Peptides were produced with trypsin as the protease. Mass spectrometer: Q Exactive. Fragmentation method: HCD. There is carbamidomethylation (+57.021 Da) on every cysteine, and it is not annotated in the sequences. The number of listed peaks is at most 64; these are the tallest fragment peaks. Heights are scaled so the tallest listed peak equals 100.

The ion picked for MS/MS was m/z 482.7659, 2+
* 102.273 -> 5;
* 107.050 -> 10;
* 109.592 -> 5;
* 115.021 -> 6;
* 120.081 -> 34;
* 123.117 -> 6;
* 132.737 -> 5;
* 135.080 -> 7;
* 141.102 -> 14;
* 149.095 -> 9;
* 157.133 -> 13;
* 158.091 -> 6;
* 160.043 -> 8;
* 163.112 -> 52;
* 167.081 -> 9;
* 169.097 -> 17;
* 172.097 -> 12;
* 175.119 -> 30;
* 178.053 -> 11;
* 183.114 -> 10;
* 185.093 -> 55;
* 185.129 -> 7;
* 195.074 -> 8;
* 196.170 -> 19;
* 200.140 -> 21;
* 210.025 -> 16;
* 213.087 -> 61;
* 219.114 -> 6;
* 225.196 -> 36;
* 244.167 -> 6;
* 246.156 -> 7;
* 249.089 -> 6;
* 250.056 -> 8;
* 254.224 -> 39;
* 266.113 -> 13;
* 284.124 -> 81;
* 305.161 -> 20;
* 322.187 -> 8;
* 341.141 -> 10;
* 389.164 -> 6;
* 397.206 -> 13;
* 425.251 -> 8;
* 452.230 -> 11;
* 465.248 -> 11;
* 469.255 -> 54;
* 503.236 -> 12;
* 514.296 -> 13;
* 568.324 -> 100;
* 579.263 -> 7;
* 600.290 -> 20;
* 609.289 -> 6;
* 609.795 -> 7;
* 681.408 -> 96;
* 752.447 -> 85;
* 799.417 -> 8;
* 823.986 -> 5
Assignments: 568.324 y_4, 681.408 y_5, 752.447 y_6, 284.124 b_3, 213.087 b_2, 185.093 a_2, 469.255 y_3, 120.081 Imm-F, 175.119 y_1, 305.161 y_2-NH3, 169.097 internal PA, 141.102 internal PA-CO, 397.206 b_4, 157.133 internal AL-CO, 266.113 b_3-H2O, 452.230 y_3-NH3, 425.251 y_7++, 322.187 y_2, 195.074 b_2-H2O, 185.129 internal AL, 158.091 y_1-NH3
Candidate peptides:
  DPALVFFR - confident
Chemical formula: C47H69N11O11 | Share of listed intensity explained: 63% | Precursor neutral mass: 963.517 Da